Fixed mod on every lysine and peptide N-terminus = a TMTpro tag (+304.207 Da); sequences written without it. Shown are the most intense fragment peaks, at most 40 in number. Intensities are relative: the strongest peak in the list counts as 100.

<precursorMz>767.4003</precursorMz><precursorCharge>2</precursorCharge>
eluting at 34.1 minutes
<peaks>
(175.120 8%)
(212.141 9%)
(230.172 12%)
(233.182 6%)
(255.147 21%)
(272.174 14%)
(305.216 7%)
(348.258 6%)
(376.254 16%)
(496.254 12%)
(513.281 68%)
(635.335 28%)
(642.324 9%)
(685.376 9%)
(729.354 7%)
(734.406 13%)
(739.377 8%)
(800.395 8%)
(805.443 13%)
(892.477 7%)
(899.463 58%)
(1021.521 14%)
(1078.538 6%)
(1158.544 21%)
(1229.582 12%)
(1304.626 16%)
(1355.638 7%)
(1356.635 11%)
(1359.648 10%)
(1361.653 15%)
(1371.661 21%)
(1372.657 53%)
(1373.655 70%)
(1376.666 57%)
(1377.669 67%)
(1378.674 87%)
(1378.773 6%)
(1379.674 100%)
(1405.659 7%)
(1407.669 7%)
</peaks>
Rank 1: AGSDVASEGPSPR
Reliability: confident
Chemical formula: C57[13C]7H105N17[15N]2O24
From protein: Transmembrane protein 229A (Tmem229a, B9EJI9)
Organism: Mus musculus
Neutral mass: 1532.786 Da
Fragment assignments:
<peaks>
(175.120 8%) (y1)
(212.141 9%) (?)
(230.172 12%) (?)
(233.182 6%) (?)
(255.147 21%) (y2-NH3)
(272.174 14%) (y2)
(305.216 7%) (tag ion)
(348.258 6%) (a1)
(376.254 16%) (b1)
(496.254 12%) (y5-NH3)
(513.281 68%) (y5)
(635.335 28%) (b4)
(642.324 9%) (y6)
(685.376 9%) (?)
(729.354 7%) (y7)
(734.406 13%) (b5)
(739.377 8%) (?)
(800.395 8%) (y8)
(805.443 13%) (b6)
(892.477 7%) (b7)
(899.463 58%) (y9)
(1021.521 14%) (b8)
(1078.538 6%) (b9)
(1158.544 21%) (y12)
(1229.582 12%) (?)
(1304.626 16%) (?)
(1355.638 7%) (?)
(1356.635 11%) (?)
(1359.648 10%) (?)
(1361.653 15%) (?)
(1371.661 21%) (?)
(1372.657 53%) (?)
(1373.655 70%) (?)
(1376.666 57%) (?)
(1377.669 67%) (?)
(1378.674 87%) (?)
(1378.773 6%) (?)
(1379.674 100%) (?)
(1405.659 7%) (?)
(1407.669 7%) (?)
</peaks>

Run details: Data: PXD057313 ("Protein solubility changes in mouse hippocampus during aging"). Organism(s): Mus musculus. Recorded for this sample: run type: fraction series; material: hippocampus; fraction: 14. Digested with trypsin. Peptides were fragmented with HCD and the spectra were recorded on Orbitrap Exploris 480.